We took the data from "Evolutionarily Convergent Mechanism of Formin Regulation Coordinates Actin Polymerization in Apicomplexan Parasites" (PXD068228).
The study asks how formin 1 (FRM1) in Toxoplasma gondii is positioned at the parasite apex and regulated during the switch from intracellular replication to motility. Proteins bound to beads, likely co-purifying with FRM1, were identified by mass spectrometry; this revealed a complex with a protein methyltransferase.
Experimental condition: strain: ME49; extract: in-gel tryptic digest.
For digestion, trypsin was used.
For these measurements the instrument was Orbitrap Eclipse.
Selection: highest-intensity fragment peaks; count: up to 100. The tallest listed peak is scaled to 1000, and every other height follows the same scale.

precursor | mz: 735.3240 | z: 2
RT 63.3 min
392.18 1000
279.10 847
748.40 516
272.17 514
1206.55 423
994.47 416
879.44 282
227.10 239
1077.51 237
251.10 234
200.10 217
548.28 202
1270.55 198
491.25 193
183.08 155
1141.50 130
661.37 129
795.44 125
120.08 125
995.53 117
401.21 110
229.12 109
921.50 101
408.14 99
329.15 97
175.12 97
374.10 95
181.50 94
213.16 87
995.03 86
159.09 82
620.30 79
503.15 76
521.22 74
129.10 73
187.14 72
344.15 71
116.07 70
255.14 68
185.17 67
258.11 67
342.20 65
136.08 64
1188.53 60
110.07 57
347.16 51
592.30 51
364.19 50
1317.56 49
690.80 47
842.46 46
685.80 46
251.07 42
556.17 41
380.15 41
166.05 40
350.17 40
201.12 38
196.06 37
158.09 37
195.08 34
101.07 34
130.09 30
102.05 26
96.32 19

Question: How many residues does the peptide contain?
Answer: Number of residues: 12.

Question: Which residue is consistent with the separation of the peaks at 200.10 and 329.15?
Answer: Gap of 129.05 observed, consistent with residue mass 129.04 for glutamate (E).

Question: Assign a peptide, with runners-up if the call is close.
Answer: {"AQEM[+15.9949]DMSLFEPR": "99%"}

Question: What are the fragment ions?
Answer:
101.07 imm Q
102.05 imm E
120.08 imm F
158.09 y1-NH3
175.12 y1
183.08 b2-NH3
200.10 b2
255.14 y2-NH3
272.17 y2
329.15 b3
401.21 y3
548.28 y4
661.37 y5
690.80 y11-H2O++
748.40 y6
879.44 y7
994.47 y8
1077.51 y9-CH4SO
1141.50 y9
1206.55 y10-CH4SO
1270.55 y10

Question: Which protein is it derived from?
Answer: Myosin F (TGME49_278870, A0A125YRU2), residues 344 to 355.

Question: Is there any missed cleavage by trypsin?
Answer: No missed cleavages.